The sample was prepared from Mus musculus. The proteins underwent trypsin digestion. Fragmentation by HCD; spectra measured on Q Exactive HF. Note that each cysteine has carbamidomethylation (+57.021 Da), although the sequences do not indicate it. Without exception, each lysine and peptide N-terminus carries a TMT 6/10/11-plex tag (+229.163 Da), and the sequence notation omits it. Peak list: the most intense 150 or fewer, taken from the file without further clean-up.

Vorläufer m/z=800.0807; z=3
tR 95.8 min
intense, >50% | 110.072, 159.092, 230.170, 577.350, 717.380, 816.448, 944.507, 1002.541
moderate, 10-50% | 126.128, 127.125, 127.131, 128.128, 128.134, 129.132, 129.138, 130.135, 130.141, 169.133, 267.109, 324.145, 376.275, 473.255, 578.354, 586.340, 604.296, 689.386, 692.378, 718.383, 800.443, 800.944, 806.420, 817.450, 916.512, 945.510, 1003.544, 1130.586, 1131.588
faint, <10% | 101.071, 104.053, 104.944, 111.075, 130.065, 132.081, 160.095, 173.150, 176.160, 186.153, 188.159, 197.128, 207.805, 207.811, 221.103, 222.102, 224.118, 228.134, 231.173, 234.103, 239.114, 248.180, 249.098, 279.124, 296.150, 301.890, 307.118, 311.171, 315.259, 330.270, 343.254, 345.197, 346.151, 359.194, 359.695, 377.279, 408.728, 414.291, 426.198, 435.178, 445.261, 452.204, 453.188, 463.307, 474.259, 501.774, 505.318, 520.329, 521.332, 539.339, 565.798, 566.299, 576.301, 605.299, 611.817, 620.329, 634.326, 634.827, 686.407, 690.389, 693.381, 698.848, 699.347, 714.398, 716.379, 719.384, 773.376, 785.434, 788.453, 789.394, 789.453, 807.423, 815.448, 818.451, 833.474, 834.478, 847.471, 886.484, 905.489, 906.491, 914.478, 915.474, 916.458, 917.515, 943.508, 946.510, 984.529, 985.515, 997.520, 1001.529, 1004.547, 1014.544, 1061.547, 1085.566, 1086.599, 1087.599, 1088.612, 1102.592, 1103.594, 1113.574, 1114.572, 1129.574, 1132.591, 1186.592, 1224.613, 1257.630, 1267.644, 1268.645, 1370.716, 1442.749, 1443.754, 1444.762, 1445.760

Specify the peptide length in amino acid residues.
It contains 17 residues.

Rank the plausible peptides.
DQMLVQWHEPVNDGGSK
Conf.: very strong, 99%
Could also be: -

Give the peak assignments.
y1 376.275 | y2 463.307 | y3 520.329 | y4 577.350 | y5 692.378 | y6 806.420 | y7 905.489 | y8 1002.541 | y8 2+ 501.774 | y10 1268.645 | b1 345.197 | b2 473.255 | b3 604.296 | b4 717.380 | b5 816.448 | b6 944.507 | b7 1130.586 | b8 1267.644 | b8 2+ 634.326 | b9 2+ 698.848 | y6-NH3 789.394 | y8-H2O 984.529 | y8-NH3 985.515 | a2 445.261 | a3 576.301 | a4 689.386 | a5 788.453 | a6 916.512 | a7 1102.592 | internal-PV-CO 169.133 | internal-PV 197.128 | internal-VQ 228.134 | internal-HE-CO 239.114 | internal-HE-H2O 249.098 | internal-HE 267.109 | internal-WH-CO 296.150 | internal-PVN 311.171 | internal-WH 324.145 | internal-PVND 426.198 | internal-WHE-H2O 435.178 | internal-QWH 452.204 | internal-WHE 453.188 | immonium Q 101.071 | immonium M 104.053 | immonium H 110.072 | immonium W 159.092 | tag ion 230.170 | reporter ion 126.128 | reporter ion 127.125 | reporter ion 127.131 | reporter ion 128.128 | reporter ion 128.134 | reporter ion 129.132 | reporter ion 129.138 | reporter ion 130.135 | reporter ion 130.141 | immonium H isotope 111.075 | immonium W isotope 160.095 | tag ion isotope 231.173 | y1 isotope 377.279 | b2 isotope 474.259 | y3 isotope 521.332 | y4 isotope 578.354 | b3 isotope 605.299 | b8 2+ isotope 634.827 | a4 isotope 690.389 | y5 isotope 693.381 | b9 2+ isotope 699.347 | b4 isotope 718.383 | b4 2nd isotope 719.384 | a5 isotope 789.453 | y6 isotope 807.423 | b5 isotope 817.450 | b5 2nd isotope 818.451 | y7 isotope 906.491 | a6 isotope 917.515 | b6 isotope 945.510 | b6 2nd isotope 946.510 | y8 isotope 1003.544 | y8 2nd isotope 1004.547 | a7 isotope 1103.594 | b7 isotope 1131.588 | b7 2nd isotope 1132.591